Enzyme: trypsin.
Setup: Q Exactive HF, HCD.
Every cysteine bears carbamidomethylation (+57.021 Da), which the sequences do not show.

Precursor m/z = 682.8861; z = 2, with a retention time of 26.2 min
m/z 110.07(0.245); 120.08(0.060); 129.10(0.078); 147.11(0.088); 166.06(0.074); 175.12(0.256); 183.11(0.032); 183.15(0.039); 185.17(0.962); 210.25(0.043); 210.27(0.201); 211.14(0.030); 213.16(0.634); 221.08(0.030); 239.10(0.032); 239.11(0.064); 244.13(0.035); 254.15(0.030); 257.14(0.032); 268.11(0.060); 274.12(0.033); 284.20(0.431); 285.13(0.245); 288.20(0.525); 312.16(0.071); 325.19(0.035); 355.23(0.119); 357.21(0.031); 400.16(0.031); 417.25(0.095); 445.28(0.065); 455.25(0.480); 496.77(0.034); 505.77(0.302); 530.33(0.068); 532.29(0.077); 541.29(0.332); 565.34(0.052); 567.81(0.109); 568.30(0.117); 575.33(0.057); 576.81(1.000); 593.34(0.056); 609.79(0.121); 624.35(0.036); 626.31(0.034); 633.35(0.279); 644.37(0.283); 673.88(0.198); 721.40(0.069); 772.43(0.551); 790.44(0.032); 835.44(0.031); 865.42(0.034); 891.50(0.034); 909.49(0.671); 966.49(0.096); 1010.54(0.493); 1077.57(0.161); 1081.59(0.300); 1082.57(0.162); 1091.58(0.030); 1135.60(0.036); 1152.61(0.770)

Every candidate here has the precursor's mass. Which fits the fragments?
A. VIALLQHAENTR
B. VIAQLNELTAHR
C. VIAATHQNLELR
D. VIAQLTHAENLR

VIAATHQNLELR, candidate C.

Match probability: 99%
Peak assignments: 110.07 immonium H, 175.12 y1, 185.17 a2, 213.16 b2, 239.11 internal-TH, 244.13 internal-AAT, 284.20 b3, 288.20 y2, 355.23 b4, 357.21 internal-IAAT, 417.25 y3, 455.25 y7^2+, 496.77 y8-18^2+, 505.77 y8^2+, 530.33 y4, 532.29 y9-18^2+, 541.29 y9^2+, 567.81 y10-18^2+, 568.30 y10-17^2+, 575.33 b6-18, 576.81 y10^2+, 593.34 b6, 624.35 y11-18^2+, 633.35 y11^2+, 644.37 y5, 673.88 precursor-18^2+, 721.40 b7, 772.43 y6, 835.44 b8, 909.49 y7, 1010.54 y8, 1077.57 b10, 1135.60 y10-17, 1152.61 y10